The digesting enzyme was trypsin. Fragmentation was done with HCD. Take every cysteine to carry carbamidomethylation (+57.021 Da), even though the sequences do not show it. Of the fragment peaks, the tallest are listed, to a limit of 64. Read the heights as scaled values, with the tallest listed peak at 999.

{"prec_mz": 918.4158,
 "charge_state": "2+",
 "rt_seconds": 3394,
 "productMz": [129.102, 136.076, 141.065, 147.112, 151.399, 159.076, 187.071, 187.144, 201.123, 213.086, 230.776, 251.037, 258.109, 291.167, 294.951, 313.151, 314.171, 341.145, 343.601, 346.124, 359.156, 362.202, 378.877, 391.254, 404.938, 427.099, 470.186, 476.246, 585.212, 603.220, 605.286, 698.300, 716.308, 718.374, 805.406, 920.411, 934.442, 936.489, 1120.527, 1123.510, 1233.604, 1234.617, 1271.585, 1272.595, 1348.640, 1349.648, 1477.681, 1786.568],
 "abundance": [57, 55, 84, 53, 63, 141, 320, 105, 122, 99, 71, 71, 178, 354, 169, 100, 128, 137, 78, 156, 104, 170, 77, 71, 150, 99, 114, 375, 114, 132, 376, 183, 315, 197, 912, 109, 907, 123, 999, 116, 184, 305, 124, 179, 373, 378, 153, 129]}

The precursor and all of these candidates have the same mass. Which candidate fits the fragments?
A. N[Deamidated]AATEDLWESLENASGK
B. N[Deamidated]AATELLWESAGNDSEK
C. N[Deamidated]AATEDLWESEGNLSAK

The answer is A. b and y ions matched: 17 for A, 6 for B and 13 for C.

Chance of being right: 99%
Annotated peaks: 129.102 -> y1-H2O | 147.112 -> y1 | 159.076 -> a2 | 187.071 -> b2 | 201.123 -> int SL | 258.109 -> b3 | 291.167 -> y3 | 341.145 -> b4-H2O | 346.124 -> int TED | 359.156 -> b4 | 362.202 -> y4 | 470.186 -> b5-H2O | 476.246 -> y5 | 585.212 -> b6-H2O | 603.220 -> b6 | 605.286 -> y6 | 698.300 -> b7-H2O | 716.308 -> b7 | 718.374 -> y7 | 805.406 -> y8 | 934.442 -> y9 | 1120.527 -> y10 | 1233.604 -> y11 | 1348.640 -> y12 | 1349.648 -> y12 isotope | 1477.681 -> y13